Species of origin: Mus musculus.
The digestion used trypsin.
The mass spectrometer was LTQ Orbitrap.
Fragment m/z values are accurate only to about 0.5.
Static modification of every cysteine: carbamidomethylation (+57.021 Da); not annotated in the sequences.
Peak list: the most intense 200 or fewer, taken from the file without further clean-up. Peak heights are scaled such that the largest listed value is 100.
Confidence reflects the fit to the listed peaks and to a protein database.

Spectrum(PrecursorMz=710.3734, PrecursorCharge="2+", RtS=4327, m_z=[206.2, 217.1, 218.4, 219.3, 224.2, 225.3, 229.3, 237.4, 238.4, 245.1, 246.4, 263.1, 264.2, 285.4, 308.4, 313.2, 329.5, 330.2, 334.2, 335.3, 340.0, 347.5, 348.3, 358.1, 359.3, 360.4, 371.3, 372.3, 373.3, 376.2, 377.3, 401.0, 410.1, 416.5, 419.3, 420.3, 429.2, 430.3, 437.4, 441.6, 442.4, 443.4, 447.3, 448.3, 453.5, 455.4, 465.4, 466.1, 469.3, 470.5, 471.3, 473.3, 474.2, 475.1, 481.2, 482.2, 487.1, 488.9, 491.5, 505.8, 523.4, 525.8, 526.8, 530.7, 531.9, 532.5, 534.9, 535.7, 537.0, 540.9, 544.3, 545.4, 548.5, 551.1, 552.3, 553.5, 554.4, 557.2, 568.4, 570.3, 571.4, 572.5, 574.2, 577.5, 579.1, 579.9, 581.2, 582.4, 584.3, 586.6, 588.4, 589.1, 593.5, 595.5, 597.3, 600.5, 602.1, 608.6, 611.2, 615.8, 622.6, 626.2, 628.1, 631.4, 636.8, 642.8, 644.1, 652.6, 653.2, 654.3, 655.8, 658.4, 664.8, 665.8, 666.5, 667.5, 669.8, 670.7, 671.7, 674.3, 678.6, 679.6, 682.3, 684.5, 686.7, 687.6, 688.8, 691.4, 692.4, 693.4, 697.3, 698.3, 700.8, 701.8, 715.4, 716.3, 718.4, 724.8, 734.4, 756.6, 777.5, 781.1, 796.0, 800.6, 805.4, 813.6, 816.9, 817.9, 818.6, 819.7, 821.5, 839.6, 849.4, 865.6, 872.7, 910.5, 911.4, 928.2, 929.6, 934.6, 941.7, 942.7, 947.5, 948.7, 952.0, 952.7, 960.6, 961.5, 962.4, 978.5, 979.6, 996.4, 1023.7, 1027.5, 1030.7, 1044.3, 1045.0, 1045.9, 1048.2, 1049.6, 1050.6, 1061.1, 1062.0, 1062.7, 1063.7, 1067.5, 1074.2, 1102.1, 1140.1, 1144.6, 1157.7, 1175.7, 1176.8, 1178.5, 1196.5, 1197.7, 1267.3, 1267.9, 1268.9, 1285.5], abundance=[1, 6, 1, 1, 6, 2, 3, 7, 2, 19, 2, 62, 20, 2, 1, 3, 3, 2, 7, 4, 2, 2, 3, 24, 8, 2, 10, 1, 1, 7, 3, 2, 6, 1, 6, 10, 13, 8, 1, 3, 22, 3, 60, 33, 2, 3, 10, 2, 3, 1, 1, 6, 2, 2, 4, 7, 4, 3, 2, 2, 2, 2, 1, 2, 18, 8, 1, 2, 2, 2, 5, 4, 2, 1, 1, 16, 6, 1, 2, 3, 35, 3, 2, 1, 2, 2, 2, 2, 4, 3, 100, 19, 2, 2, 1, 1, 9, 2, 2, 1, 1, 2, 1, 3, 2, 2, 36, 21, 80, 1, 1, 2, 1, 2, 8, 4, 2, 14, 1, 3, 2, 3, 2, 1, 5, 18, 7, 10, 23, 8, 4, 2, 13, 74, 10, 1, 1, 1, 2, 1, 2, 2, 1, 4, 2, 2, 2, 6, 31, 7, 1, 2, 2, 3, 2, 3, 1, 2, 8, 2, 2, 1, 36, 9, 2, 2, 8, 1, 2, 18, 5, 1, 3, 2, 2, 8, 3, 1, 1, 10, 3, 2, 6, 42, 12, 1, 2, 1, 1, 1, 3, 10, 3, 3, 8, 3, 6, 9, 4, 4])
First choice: DELDELK[+6.0201]EAFAK[+6.0201]
Estimated confidence: 0.99
Modified residues: a heavy SILAC label on K7 and a heavy SILAC label on K12 | Elemental formula: C50[13C]12H98N14O23 | Theoretical neutral mass: 1418.7332 Da | Mass error: -0.7 ppm | From protein: Plastin-3 (Pls3, Q99K51) | Location: 12-23 | Organism: Mus musculus | Residues whose order the peaks leave open: none
Assignments: 217.1: a2; 224.2: y2; 245.1: b2; 330.2: a3; 358.1: b3; 359.3: b3 13C; 371.3: y3; 372.3: y3 13C; 442.4: y4; 443.4: y4 13C; 465.4: y8-H2O^2; 473.3: b4; 474.2: b4 13C; 531.9: y9^2; 571.4: y5; 572.5: y5 13C; 584.3: b5-H2O; 588.4: y10^2; 602.1: b5; 644.1: y11-H2O^2; 653.2: y11^2; 701.8: precursor-H2O^2; 715.4: b6; 716.3: b6 13C; 800.6: y7-H2O; 818.6: y7; 819.7: y7 13C; 929.6: y8-H2O; 947.5: y8; 978.5: b8; 979.6: b8 13C; 1049.6: b9; 1050.6: b9 13C; 1062.7: y9; 1063.7: y9 13C; 1157.7: y10-H2O; 1175.7: y10; 1176.8: y10 13C; 1196.5: b10; 1197.7: b10 13C; 1267.9: b11; 1268.9: b11 13C